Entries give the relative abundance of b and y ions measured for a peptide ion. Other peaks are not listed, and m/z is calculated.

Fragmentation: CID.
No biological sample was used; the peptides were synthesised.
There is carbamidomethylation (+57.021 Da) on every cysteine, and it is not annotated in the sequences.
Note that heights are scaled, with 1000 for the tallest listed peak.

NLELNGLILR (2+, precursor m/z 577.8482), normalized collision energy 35
<pre>
(1040.646, 2) "y9";
(980.578, 58) "b9";
(927.562, 1000) "y8";
(867.493, 90) "b8";
(798.520, 766) "y7";
(754.409, 87) "b7";
(685.436, 541) "y6";
(641.325, 22) "b6";
(584.304, 17) "b5";
(571.393, 265) "y5";
(520.827, 107) "y9++";
(514.371, 62) "y4";
(470.261, 204) "b4";
(464.285, 23) "y8++";
(401.287, 274) "y3";
(399.763, 2) "y7++";
(357.177, 339) "b3";
(343.221, 1) "y6++";
(288.203, 195) "y2";
(286.200, 1) "y5++";
(228.134, 403) "b2";
(175.119, 33) "y1"
</pre>

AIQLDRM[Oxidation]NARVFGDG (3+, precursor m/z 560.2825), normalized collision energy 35
<pre>
(982.441, 3) "y9";
(958.477, 1) "b8";
(844.435, 14) "b7";
(835.406, 9) "y8";
(804.402, 12) "y14++";
(802.404, 250) "b14++";
(747.860, 1000) "y13++";
(744.891, 142) "b13++";
(721.363, 11) "y7";
(716.380, 240) "b12++";
(697.399, 11) "b6";
(683.830, 379) "y12++";
(650.326, 38) "y6";
(642.846, 102) "b11++";
(627.288, 76) "y11++";
(593.311, 27) "b10++";
(569.775, 17) "y10++";
(541.298, 23) "b5";
(515.261, 77) "b9++";
(494.225, 19) "y5";
(491.724, 9) "y9++";
(479.742, 23) "b8++";
(426.271, 24) "b4";
(422.721, 27) "b7++";
(418.206, 5) "y8++";
(395.156, 28) "y4";
(361.185, 2) "y7++";
(349.203, 6) "b6++";
(313.187, 50) "b3";
(248.088, 14) "y3";
(191.066, 11) "y2";
(185.128, 41) "b2"
</pre>

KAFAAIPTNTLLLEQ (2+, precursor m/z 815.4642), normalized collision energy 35
<pre>
(1501.826, 2) "y14";
(1483.852, 63) "b14";
(1430.789, 3) "y13";
(1354.809, 207) "b13";
(1283.721, 8) "y12";
(1241.725, 176) "b12";
(1212.683, 9) "y11";
(1141.646, 45) "y10";
(1128.641, 101) "b11";
(1028.562, 871) "y9";
(1015.557, 23) "b10";
(931.509, 7) "y8";
(914.509, 23) "b9";
(830.462, 4) "y7";
(800.466, 17) "b8";
(742.430, 229) "b14++";
(716.419, 20) "y6";
(699.419, 13) "b7";
(677.908, 76) "b13++";
(621.366, 66) "b12++";
(615.371, 16) "y5";
(602.366, 1000) "b6";
(564.824, 13) "b11++";
(508.282, 4) "b10++";
(502.287, 33) "y4";
(489.282, 99) "b5";
(418.245, 19) "b4";
(389.203, 38) "y3";
(350.213, 1) "b7++";
(347.208, 11) "b3";
(276.119, 24) "y2"
</pre>

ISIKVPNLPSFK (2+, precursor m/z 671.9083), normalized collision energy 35
<pre>
(1229.725, 5) "y11";
(1196.704, 20) "b11";
(1142.693, 19) "y10";
(1049.635, 9) "b10";
(1029.609, 97) "y9";
(962.603, 5) "b9";
(901.514, 361) "y8";
(865.551, 74) "b8";
(802.446, 1000) "y7";
(752.466, 9) "b7";
(705.393, 18) "y6";
(638.424, 13) "b6";
(615.366, 91) "y11++";
(598.856, 8) "b11++";
(591.350, 25) "y5";
(571.850, 123) "y10++";
(541.371, 333) "b5";
(525.321, 10) "b10++";
(515.308, 106) "y9++";
(481.805, 3) "b9++";
(478.266, 155) "y4";
(451.261, 6) "y8++";
(442.302, 107) "b4";
(433.279, 1) "b8++";
(401.727, 13) "y7++";
(381.213, 12) "y3";
(353.200, 1) "y6++";
(314.207, 22) "b3";
(294.181, 13) "y2";
(201.123, 8) "b2"
</pre>

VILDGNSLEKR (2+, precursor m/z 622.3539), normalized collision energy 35
<pre>
(1069.589, 379) "b10";
(1031.548, 467) "y9";
(941.494, 170) "b9";
(918.464, 376) "y8";
(812.451, 85) "b8";
(803.437, 451) "y7";
(746.416, 82) "y6";
(699.367, 86) "b7";
(632.373, 130) "y5";
(572.820, 299) "y10++";
(545.341, 114) "y4";
(535.298, 83) "b10++";
(516.278, 1000) "y9++";
(498.292, 79) "b5";
(459.736, 149) "y8++";
(441.271, 193) "b4";
(432.257, 191) "y3";
(402.222, 250) "y7++";
(326.244, 242) "b3";
(303.214, 285) "y2";
(213.160, 159) "b2";
(175.119, 70) "y1"
</pre>

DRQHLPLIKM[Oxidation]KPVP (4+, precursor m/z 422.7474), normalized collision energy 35
<pre>
(1101.653, 1) "b9";
(973.558, 5) "b8";
(941.585, 2) "y8";
(860.474, 29) "b7";
(828.501, 16) "y7";
(747.390, 3) "b6";
(737.422, 1) "b12++";
(715.417, 25) "y6";
(688.895, 11) "b11++";
(650.337, 442) "b5";
(644.894, 7) "y11++";
(624.848, 3) "b10++";
(587.322, 43) "y5";
(576.365, 67) "y10++";
(551.330, 36) "b9++";
(537.253, 717) "b4";
(519.823, 1000) "y9++";
(491.950, 22) "b12+++";
(487.283, 156) "b8++";
(471.296, 23) "y8++";
(459.599, 14) "b11+++";
(440.287, 11) "y4";
(430.741, 220) "b7++";
(416.901, 2) "b10+++";
(414.754, 15) "y7++";
(400.194, 47) "b3";
(384.579, 108) "y10+++";
(374.198, 68) "b6++";
(367.889, 4) "b9+++";
(358.212, 13) "y6++";
(346.884, 137) "y9+++";
(325.672, 931) "b5++";
(314.533, 2) "y8+++";
(312.192, 238) "y3";
(294.165, 7) "y5++";
(287.496, 2) "b7+++";
(272.135, 9) "b2";
(269.130, 304) "b4++";
(239.144, 1) "y6+++";
(220.647, 3) "y4++";
(215.139, 5) "y2";
(200.601, 1) "b3++";
(179.756, 1) "b4+++";
(136.571, 1) "b2++"
</pre>

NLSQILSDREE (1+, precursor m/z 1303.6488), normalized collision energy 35
<pre>
(1189.606, 155) "y10";
(1156.596, 933) "b10";
(1076.522, 302) "y9";
(1027.553, 683) "b9";
(989.490, 114) "y8";
(871.452, 50) "b8";
(861.431, 145) "y7";
(756.425, 27) "b7";
(748.347, 113) "y6";
(669.393, 81) "b6";
(635.263, 117) "y5";
(556.309, 118) "b5";
(548.231, 64) "y4";
(443.225, 54) "b4";
(433.204, 1000) "y3"
</pre>

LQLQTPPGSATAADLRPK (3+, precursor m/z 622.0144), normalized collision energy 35
<pre>
(1381.743, 1) "y14";
(1351.685, 4) "b14";
(1280.696, 2) "y13";
(1236.658, 1) "b13";
(1183.643, 1) "y12";
(1165.621, 1) "b12";
(1094.584, 1) "b11";
(1029.569, 1) "y10";
(993.536, 1) "b10";
(942.537, 1) "y9";
(922.499, 1) "b9";
(875.976, 4) "y17++";
(871.500, 2) "y8";
(835.467, 1) "b8";
(811.947, 1000) "y16++";
(778.446, 1) "b7";
(770.452, 4) "y7";
(755.405, 269) "y15++";
(699.415, 7) "y6";
(691.375, 300) "y14++";
(681.393, 2) "b6";
(640.852, 171) "y13++";
(628.378, 3) "y5";
(592.325, 7) "y12++";
(584.340, 56) "b5";
(543.799, 2) "y11++";
(515.288, 1) "y10++";
(513.351, 31) "y4";
(483.293, 28) "b4";
(436.253, 2) "y8++";
(400.267, 3) "y3";
(385.730, 3) "y7++";
(355.234, 52) "b3";
(350.211, 1) "y6++";
(314.692, 1) "y5++";
(257.179, 8) "y4++";
(244.166, 4) "y2";
(242.150, 133) "b2";
(200.637, 1) "y3++"
</pre>

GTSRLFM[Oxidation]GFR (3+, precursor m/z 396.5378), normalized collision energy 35
<pre>
(786.397, 4) "y6";
(673.313, 19) "y5";
(662.362, 21) "b6";
(526.244, 95) "y4";
(515.294, 1000) "b5";
(515.269, 1000) "y8++";
(507.247, 71) "b9++";
(471.753, 60) "y7++";
(405.202, 37) "b7++";
(402.210, 36) "b4";
(393.702, 1) "y6++";
(379.209, 269) "y3";
(337.160, 177) "y5++";
(331.685, 451) "b6++";
(263.626, 46) "y4++";
(258.150, 18) "b5++";
(246.108, 8) "b3";
(201.608, 37) "b4++";
(190.108, 2) "y3++";
(175.119, 23) "y1";
(159.076, 69) "b2"
</pre>

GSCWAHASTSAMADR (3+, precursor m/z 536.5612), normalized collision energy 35
<pre>
(1117.505, 21) "y11";
(1116.453, 40) "b11";
(1046.468, 17) "y10";
(1045.416, 19) "b10";
(958.384, 59) "b9";
(909.409, 16) "y9";
(857.336, 64) "b8";
(838.372, 26) "y8";
(775.827, 16) "y14++";
(770.304, 30) "b7";
(751.340, 106) "y7";
(732.311, 542) "y13++";
(717.282, 73) "b14++";
(699.267, 43) "b6";
(659.769, 113) "b13++";
(652.296, 450) "y12++";
(650.293, 326) "y6";
(624.250, 245) "b12++";
(563.261, 401) "y5";
(562.208, 26) "b5";
(559.256, 570) "y11++";
(558.730, 570) "b11++";
(523.738, 115) "y10++";
(523.211, 92) "b10++";
(492.223, 1000) "y4";
(491.171, 63) "b4";
(479.695, 120) "b9++";
(455.208, 6) "y9++";
(429.172, 103) "b8++";
(419.690, 12) "y8++";
(385.656, 39) "b7++";
(376.174, 84) "y7++";
(361.183, 412) "y3";
(350.137, 7) "b6++";
(325.650, 70) "y6++";
(305.091, 29) "b3";
(290.146, 80) "y2";
(282.134, 59) "y5++";
(246.615, 50) "y4++";
(181.095, 3) "y3++";
(175.119, 70) "y1"
</pre>

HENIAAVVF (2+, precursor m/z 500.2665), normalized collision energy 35
<pre>
(862.467, 1) "y8";
(834.447, 123) "b8";
(735.378, 371) "b7";
(733.424, 1) "y7";
(636.310, 50) "b6";
(619.381, 1) "y6";
(565.273, 7) "b5";
(506.297, 1) "y5";
(494.236, 1) "b4";
(435.260, 7) "y4";
(417.727, 1000) "b8++";
(381.152, 2) "b3";
(368.193, 210) "b7++";
(364.223, 19) "y3";
(318.659, 6) "b6++";
(283.140, 1) "b5++";
(267.109, 1) "b2";
(265.155, 152) "y2";
(247.622, 1) "b4++";
(166.086, 50) "y1"
</pre>

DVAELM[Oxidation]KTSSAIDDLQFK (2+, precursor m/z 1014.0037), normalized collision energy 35
<pre>
(1880.895, 17) "b17";
(1812.905, 4) "y16";
(1741.868, 19) "y15";
(1733.826, 137) "b16";
(1612.825, 36) "y14";
(1605.768, 122) "b15";
(1499.741, 244) "y13";
(1492.684, 441) "b14";
(1377.657, 518) "b13";
(1352.706, 527) "y12";
(1262.630, 308) "b12";
(1224.611, 1000) "y11";
(1149.546, 136) "b11";
(1123.563, 700) "y10";
(1078.509, 150) "b10";
(1036.531, 365) "y9";
(991.477, 315) "b9";
(956.490, 768) "y17++";
(949.499, 337) "y8";
(940.951, 204) "b17++";
(906.956, 471) "y16++";
(904.444, 285) "b8";
(878.462, 524) "y7";
(871.438, 293) "y15++";
(867.417, 93) "b16++";
(806.916, 378) "y14++";
(803.397, 230) "b7";
(803.387, 230) "b15++";
(765.378, 599) "y6";
(750.374, 165) "y13++";
(746.845, 110) "b14++";
(689.332, 38) "b13++";
(676.856, 65) "y12++";
(675.302, 214) "b6";
(650.351, 754) "y5";
(631.818, 48) "b12++";
(575.276, 8) "b11++";
(562.285, 24) "y10++";
(535.324, 619) "y4";
(528.266, 156) "b5";
(496.242, 13) "b9++";
(422.240, 121) "y3";
(415.182, 151) "b4";
(294.181, 157) "y2";
(286.140, 7) "b3"
</pre>

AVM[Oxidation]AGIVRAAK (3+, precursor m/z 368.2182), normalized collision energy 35
<pre>
(814.460, 1) "b8";
(785.499, 1) "y8";
(714.462, 2) "y7";
(658.359, 1) "b7";
(657.441, 2) "y6";
(559.291, 2) "b6";
(544.357, 3) "y5";
(516.305, 38) "y10++";
(478.771, 5) "b10++";
(466.771, 1000) "y9++";
(446.207, 2) "b5";
(445.288, 2) "y4";
(443.252, 2) "b9++";
(407.734, 1) "b8++";
(393.253, 187) "y8++";
(389.185, 11) "b4";
(357.735, 57) "y7++";
(329.224, 7) "y6++";
(318.148, 32) "b3";
(289.187, 1) "y3";
(272.682, 3) "y5++";
(223.148, 1) "y4++";
(218.150, 1) "y2";
(171.113, 114) "b2";
(147.113, 3) "y1";
(145.097, 1) "y3++"
</pre>